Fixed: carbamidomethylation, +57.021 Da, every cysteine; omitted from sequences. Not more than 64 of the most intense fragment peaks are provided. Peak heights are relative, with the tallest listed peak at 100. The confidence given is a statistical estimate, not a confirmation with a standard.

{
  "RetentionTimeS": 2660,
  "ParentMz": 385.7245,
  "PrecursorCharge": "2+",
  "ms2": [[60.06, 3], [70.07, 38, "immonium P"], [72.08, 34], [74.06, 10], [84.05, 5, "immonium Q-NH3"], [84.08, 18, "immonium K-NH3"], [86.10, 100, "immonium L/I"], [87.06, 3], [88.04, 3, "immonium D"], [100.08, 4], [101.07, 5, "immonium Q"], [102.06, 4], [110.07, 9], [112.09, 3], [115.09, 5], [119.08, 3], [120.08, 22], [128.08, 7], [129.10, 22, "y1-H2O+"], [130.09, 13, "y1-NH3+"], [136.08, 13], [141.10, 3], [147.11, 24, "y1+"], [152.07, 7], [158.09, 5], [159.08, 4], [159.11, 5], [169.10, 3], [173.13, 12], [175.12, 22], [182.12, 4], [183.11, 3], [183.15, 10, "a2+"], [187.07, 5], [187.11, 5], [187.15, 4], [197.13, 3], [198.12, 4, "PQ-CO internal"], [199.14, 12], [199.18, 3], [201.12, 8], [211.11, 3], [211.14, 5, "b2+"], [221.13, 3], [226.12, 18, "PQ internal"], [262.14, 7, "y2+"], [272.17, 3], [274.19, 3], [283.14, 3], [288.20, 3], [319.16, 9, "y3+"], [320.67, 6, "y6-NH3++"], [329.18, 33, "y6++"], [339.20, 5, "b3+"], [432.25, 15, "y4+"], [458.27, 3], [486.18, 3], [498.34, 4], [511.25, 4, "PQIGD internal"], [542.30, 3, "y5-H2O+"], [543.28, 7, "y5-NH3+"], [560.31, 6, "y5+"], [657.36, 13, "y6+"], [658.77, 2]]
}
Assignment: LPQIGDK, probability 0.70; alternatively IPQIGDK, probability 0.30
Neutral mass: 769.434 Da

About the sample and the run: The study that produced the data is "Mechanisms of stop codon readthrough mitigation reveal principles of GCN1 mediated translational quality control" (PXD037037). The study's record names Caenorhabditis elegans and Homo sapiens. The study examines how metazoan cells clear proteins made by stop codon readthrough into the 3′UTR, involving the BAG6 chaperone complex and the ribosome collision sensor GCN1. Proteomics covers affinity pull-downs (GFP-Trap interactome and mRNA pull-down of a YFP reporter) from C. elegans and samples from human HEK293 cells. Cleaved with trypsin. The instrument was Q Exactive HF, and the fragmentation method was HCD.